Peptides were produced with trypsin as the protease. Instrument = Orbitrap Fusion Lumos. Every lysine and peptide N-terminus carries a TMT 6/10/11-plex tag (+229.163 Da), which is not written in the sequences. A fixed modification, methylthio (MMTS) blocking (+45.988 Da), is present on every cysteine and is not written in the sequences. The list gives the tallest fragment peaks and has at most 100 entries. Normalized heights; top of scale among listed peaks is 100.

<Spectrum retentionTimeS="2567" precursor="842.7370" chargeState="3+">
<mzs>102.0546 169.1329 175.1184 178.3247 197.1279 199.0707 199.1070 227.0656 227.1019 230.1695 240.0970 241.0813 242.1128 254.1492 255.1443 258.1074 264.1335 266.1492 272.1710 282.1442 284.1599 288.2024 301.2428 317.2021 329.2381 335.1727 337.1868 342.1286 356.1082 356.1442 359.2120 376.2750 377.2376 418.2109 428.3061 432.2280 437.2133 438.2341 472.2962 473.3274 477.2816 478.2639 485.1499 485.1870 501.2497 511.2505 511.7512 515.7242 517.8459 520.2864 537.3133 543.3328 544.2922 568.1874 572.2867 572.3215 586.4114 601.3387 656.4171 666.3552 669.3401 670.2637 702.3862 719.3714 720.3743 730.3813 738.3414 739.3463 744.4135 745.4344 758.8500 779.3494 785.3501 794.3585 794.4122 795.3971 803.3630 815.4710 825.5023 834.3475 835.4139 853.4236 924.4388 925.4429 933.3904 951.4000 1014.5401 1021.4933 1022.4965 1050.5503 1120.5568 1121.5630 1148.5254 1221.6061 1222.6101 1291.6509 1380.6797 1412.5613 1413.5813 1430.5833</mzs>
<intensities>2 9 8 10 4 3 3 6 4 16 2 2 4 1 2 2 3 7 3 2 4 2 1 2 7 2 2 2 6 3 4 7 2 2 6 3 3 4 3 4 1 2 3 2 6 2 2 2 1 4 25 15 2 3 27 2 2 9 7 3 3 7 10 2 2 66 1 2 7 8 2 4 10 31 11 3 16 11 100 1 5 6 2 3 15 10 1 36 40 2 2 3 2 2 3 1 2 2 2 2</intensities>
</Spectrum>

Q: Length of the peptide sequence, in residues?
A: 22 amino acid residues.

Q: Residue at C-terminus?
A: Residue: arginine (R).

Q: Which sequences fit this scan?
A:
#1 SDS[+79.9663]APPSPVSATVPEEEPPAPR, probability 0.99

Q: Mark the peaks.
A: 175.12 (y1), 272.17 (y2), 537.31 (y5), 666.36 (y6), 795.40 (y7), 924.44 (y8), 1021.49 (y9), 511.25 (y9²⁺), 1120.56 (y10), 1221.61 (y11), 317.20 (b1), 432.23 (b2), 670.26 (b4), 951.40 (b7), 255.14 (y2-NH3), 520.29 (y5-NH3), 501.25 (b3-H3PO4), 572.29 (b4-H3PO4), 669.34 (b5-H3PO4), 853.42 (b7-H3PO4), 933.39 (b7-H2O), 264.13 (internal-PPS-H2O), 266.15 (internal-APP), 282.14 (internal-PPS), 284.16 (internal-SPV), 356.14 (internal-PEE), 478.26 (internal-PPSPV), 485.19 (internal-PEEE), 102.05 (immonium E), 230.17 (tag ion), 511.75 (y9²⁺+i), 1022.50 (y9+i), 1121.56 (y10+i)

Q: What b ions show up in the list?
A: b1, b2, b4 and b7.

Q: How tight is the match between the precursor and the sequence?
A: Expected m/z 842.7369; deviation +0.1 ppm.

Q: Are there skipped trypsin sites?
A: No, none.